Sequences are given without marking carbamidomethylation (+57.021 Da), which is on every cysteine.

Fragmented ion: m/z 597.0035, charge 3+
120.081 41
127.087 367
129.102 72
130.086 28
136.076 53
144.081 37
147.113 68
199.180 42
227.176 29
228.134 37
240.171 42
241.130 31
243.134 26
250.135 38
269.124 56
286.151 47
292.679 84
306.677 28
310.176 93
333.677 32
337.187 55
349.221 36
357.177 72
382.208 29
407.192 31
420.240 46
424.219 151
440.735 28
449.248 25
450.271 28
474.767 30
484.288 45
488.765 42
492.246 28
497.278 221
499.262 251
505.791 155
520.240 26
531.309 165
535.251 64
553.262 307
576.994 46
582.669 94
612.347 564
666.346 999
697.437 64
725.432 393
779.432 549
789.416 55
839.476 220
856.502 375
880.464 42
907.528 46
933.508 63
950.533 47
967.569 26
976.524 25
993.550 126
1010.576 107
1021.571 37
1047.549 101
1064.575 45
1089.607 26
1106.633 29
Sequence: IRNDLLNK[Carbamyl]ILENYK (99%)
Molecular formula: C79H133N23O24; Calculated mass: 1787.9894 Da; Protein match: Steroid 17-alpha-hydroxylase/17,20 lyase (CYP17A1, P05093); Organism: Homo sapiens
Fragment annotation:
666.346	y5
612.347	b5
779.432	y6
725.432	b6
127.087	b2-NH3^2+
553.262	y4
499.262	b4
497.278	b8-NH3^2+
839.476	b7
505.791	b8^2+
424.219	y3
993.550	b8-NH3
1010.576	b8
1047.549	y8-NH3
310.176	y2
129.102	y1-H2O
357.177	internal LEN
147.113	y1
697.437	a6
535.251	y4-H2O
933.508	y7-NH3
136.076	Y immonium
286.151	internal NK[Carbamyl]
950.533	y7
420.240	b7^2+
1064.575	y8
199.180	internal LL-CO
250.135	b4^2+
228.134	internal LN
333.677	y5^2+
407.192	y3-NH3
241.130	b4-H2O^2+
227.176	internal LL
1106.633	b9-NH3
130.086	y1-NH3
306.677	b5^2+
520.240	internal LENY
243.134	internal LE

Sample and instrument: Organism of origin: Homo sapiens. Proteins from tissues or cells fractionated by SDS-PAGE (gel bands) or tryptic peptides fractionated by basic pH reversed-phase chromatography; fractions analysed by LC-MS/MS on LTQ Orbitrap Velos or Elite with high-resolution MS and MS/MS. Sample details: clinical group: histologically normal; time: adult; material: adrenal gland; extract: SDS-PAGE gel protein fractionation; method: gel fractionation, LTQ Orbitrap Velos; fraction: 15. Digestion of the proteins employed trypsin. Fragmentation method: HCD.